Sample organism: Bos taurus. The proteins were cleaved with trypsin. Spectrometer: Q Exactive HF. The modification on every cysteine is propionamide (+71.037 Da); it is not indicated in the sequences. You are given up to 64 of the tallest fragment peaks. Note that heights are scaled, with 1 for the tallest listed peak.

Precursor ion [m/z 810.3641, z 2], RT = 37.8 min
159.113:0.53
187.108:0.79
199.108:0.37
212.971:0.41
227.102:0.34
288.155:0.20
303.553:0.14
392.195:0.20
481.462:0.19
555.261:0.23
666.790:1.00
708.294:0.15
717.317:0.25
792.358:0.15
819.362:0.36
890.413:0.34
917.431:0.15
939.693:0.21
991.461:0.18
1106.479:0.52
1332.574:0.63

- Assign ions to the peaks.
  - a2, 159.113
- b2, 187.108
- internal TP, 199.108
- internal PE, 227.102
- b3, 288.155
- y3, 392.195
- y4, 555.261
- y11++, 666.790
- y12++, 717.317
- y6, 819.362
- y7, 890.413
- y8, 991.461
- y9, 1106.479
- y11, 1332.574

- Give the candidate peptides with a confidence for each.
  SVTPEDTATYYCAK
Certainty: firm, 99%
Could also be: none

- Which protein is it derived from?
  Ig-like domain-containing protein (LOC104968484, G3N188), residues 103 to 116; it is shared, with other genes numbering 5.

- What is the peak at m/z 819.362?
  The peak at m/z 819.362 belongs to y6, i.e. the last 6 residues (TYYCAK), charge 1+.